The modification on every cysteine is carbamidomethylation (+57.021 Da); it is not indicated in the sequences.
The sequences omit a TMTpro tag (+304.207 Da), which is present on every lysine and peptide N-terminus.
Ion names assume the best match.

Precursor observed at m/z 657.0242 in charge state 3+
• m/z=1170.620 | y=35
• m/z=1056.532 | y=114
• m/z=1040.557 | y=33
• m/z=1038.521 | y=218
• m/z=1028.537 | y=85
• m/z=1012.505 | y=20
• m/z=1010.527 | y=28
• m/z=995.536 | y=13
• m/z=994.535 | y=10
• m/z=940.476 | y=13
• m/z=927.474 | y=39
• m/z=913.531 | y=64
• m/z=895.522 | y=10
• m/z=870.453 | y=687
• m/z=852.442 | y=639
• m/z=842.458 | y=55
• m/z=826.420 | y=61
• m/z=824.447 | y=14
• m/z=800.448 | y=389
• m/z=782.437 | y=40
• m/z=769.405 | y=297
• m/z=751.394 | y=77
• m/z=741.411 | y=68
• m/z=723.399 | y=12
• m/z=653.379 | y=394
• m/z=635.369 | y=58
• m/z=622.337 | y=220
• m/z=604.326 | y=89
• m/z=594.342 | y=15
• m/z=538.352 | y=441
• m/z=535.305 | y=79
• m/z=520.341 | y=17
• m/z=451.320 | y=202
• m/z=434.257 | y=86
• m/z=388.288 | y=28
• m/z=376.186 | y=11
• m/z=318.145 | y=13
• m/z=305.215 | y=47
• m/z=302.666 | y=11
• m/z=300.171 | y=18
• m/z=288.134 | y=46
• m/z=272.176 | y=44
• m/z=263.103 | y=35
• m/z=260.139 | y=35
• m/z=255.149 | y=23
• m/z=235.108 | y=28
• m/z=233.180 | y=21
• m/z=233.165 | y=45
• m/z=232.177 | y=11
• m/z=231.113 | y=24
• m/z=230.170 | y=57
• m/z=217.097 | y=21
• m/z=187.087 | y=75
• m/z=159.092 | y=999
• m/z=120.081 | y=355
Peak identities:
mz,ion
159.092,imm(W)
870.453,b(5)
852.442,b(5)-18
538.352,y(2)
653.379,y(3)
800.448,y(4)
120.081,imm(F)
769.405,b(4)
622.337,b(3)
1038.521,b(6)-18
451.320,y(1)
1056.532,b(6)
604.326,b(3)-18
434.257,b(1)
1028.537,a(6)
535.305,b(2)
751.394,b(4)-18
741.411,a(4)
913.531,y(5)
635.369,y(3)-18
842.458,a(5)
305.215,intact tag
288.134,internal TW
272.176,internal WL-28
782.437,y(4)-18
263.103,internal FD
260.139,internal TW-28
235.108,internal SF
217.097,internal SF-18
300.171,internal WL
520.341,y(2)-18
594.342,a(3)
376.186,internal LFD
895.522,y(5)-18
Proposed peptide: ETSFTWLFDSK 99%
Molecular formula: C80[13C]14H139N15[15N]4O26
Precursor mass error: +0.9 ppm
Share of listed intensity explained: 91%
Bonds covered: 10 of 10
Source protein: Myomesin-3 (MYOM3, A0A9F2N3M7)
Organism: Python bivittatus
Precursor neutral mass: 1968.051 Da
Residues whose order the peaks leave open: none

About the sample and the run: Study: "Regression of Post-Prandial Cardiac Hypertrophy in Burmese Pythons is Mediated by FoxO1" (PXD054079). The sample is from Python bivittatus. The sample: material: heart ventricle tissue; mixed: pooled feeding timepoints (TMT multiplex). For digestion, trypsin was used. Which instrument? Q Exactive HF-X. The software merged each recognised isotope cluster into one peak at charge 1.